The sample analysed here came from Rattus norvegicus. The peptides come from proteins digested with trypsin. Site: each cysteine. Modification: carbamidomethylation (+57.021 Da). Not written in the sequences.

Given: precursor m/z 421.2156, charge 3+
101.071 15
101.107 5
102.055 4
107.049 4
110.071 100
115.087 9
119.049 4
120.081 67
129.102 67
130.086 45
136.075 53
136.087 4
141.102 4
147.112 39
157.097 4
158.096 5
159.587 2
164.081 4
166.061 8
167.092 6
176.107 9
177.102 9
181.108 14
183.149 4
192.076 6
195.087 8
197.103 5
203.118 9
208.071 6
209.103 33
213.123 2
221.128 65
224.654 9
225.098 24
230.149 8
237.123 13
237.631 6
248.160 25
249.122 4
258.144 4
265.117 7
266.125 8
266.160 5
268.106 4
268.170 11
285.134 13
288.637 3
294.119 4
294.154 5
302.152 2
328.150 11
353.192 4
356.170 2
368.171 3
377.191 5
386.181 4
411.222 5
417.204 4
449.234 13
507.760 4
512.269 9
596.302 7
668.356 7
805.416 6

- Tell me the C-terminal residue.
  That is lysine (K).

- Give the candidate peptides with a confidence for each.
  1) TFHAHGVTYTK [very strong, 99%]

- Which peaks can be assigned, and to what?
  imm K	101.107
imm H	110.071
imm F	120.081
y1-H2O	129.102
y1-NH3	130.086
imm Y	136.075
y1	147.112
int GV	157.097
int HG-CO	167.092
int HA-CO	181.108
int HG	195.087
int HA	209.103
a2	221.128
y2-H2O	230.149
int TY-CO	237.123
y2	248.160
b2	249.122
int GVT	258.144
int TY	265.117
int AHG	266.125
int FH	285.134
b5-H2O++	288.637
int HGV	294.154
int FHA	356.170
b3-H2O	368.171
b3	386.181
y3	411.222
b8-H2O++	417.204
y4	512.269
y6	668.356
y7	805.416

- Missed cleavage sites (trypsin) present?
  No.

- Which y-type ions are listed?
  y1, y2, y3, y4, y6 and y7.